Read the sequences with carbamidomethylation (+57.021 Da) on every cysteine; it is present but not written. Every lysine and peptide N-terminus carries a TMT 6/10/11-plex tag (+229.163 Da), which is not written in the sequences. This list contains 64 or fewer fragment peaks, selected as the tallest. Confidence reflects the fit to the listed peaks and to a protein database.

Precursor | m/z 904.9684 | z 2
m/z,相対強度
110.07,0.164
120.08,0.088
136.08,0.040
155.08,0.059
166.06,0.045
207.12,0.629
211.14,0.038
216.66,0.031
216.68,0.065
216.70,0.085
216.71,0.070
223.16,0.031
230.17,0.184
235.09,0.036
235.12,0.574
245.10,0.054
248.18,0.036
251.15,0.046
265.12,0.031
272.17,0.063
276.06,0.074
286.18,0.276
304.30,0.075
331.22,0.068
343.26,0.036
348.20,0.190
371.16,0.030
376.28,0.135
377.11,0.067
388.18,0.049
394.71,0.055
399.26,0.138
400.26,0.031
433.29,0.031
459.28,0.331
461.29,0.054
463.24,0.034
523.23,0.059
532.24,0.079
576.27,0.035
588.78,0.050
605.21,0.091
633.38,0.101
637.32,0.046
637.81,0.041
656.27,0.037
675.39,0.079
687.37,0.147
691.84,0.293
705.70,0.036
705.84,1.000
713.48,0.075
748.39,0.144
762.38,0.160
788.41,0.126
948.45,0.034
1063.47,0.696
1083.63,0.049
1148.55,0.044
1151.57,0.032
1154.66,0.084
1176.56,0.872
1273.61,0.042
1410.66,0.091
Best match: TQPMTCDLPHLPGL
Match confidence: 0.99
Could also be: -
Mods: only the fixed ones; Elemental formula: C76[13C]4H130N19[15N]O23S2; Precursor mass error: +3.2 ppm; Matched intensity: 73%; Bond coverage: 10 of 13; Neutral mass: 1807.922 Da; Peptide ends: one end was not made by the enzyme
Annotation: 110.07 imm H | 155.08 int. PG | 207.12 int. PH-CO | 211.14 int. LP | 223.16 int. HL-CO | 230.17 cleaved tag | 235.12 int. PH | 251.15 int. HL | 276.06 int. CD | 286.18 y3 | 331.22 b1 | 348.20 int. LPH | 377.11 int. TCD | 399.26 y4 | 459.28 b2 | 461.29 int. LPHL | 605.21 int. PMTCD | 633.38 y6 | 687.37 b4 | 705.84 b10 2+ | 762.38 b11 2+ | 788.41 b5 | 948.45 b6 | 1063.47 b7 | 1176.56 b8 | 1273.61 b9 | 1410.66 b10

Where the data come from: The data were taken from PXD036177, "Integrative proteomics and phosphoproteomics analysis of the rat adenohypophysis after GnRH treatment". This one is from Rattus norvegicus. Recorded for this sample: material: adenohypophysis; multiplexed conditions: negative control and GnRH (gonadorelin) treated. Protease used: trypsin. The mass spectrometer used was Q Exactive HF, with HCD as the fragmentation method.